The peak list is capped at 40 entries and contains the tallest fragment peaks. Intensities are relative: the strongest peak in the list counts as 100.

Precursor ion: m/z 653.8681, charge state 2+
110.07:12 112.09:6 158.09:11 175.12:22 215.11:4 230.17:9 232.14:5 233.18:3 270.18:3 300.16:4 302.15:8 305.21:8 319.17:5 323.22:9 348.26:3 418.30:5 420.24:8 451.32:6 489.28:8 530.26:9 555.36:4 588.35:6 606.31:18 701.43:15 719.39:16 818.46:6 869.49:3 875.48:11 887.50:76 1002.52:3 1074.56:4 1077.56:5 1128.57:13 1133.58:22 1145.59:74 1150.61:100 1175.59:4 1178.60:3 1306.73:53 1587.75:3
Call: [TMTpro]-DGEIVGLSGR
Conf.: 99%
Also possible: n/a
Chemical formula: C49[13C]7H96N14[15N]2O19; Monoisotopic mass: 1305.7213 Da; Mass error: +0.3 ppm; Explained intensity: 51%; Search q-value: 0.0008; Observed mass: 1305.722 Da; Residues the ladder does not order: G2-E3
Peaks accounted for:
m/z 175.12: y1
m/z 232.14: y2
m/z 319.17: y3
m/z 489.28: y5
m/z 588.35: y6
m/z 701.43: y7
m/z 887.50: y9
m/z 420.24: b1
m/z 606.31: b3
m/z 719.39: b4
m/z 818.46: b5
m/z 875.48: b6
m/z 158.09: y1-NH3
m/z 215.11: y2-NH3
m/z 302.15: y3-NH3
m/z 869.49: y9-H2O
m/z 1306.73: prec
m/z 270.18: int. IVG
m/z 300.16: int. GEI
m/z 112.09: imm(R-NH3)
m/z 305.21: tag ion

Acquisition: This sample is of Homo sapiens origin. The protease used was trypsin. Mass spectrometer: Q Exactive HF-X. The peak lists were processed by MaxQuant, which moves fragments of known charge to their 1+ m/z.